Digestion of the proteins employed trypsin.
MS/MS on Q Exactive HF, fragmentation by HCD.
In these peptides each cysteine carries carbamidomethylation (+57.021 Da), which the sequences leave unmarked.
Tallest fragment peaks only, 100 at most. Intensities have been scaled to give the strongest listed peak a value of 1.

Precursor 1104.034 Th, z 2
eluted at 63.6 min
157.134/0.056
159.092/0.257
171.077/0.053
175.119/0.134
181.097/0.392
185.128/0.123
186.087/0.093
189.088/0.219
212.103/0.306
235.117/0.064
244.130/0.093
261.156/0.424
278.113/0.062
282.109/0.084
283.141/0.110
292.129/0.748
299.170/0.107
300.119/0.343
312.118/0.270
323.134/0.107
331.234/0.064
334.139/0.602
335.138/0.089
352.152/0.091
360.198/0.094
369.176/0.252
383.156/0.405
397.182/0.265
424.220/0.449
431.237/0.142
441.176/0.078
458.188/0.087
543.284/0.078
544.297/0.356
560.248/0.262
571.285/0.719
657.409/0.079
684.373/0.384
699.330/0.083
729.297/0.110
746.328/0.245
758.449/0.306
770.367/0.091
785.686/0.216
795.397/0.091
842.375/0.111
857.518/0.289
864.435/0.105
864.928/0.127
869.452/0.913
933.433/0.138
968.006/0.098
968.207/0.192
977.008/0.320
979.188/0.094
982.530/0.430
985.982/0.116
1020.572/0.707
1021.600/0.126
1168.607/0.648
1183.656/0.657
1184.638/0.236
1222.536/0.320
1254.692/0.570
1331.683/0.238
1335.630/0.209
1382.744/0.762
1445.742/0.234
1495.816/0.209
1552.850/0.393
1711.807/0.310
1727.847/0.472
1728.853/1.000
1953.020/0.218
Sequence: STYQPNANYWLGQLFYNK - almost certain
Elemental formula: C104H143N25O29
Calculated monoisotopic mass: 2206.0484 Da
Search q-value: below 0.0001
Order not fixed by the main ion series: S1-T2, P5-A7, G12-Q13, N17-K18
Fragment matches: 159.092 (W immonium); 171.077 (b2-18); 189.088 (b2); 244.130 (y2-17); 261.156 (y2); 283.141 (int PNA); 299.170 (int LGQ); 334.139 (b3-18); 352.152 (b3); 397.182 (int PNAN); 424.220 (y3); 560.248 (int PNANY); 571.285 (y4); 684.373 (y5); 746.328 (int PNANYW); 795.397 (y6-17); 864.435 (y14^2); 869.452 (y7); 982.530 (y8); 1168.607 (y9); 1331.683 (y10); 1445.742 (y11); 1727.847 (y14)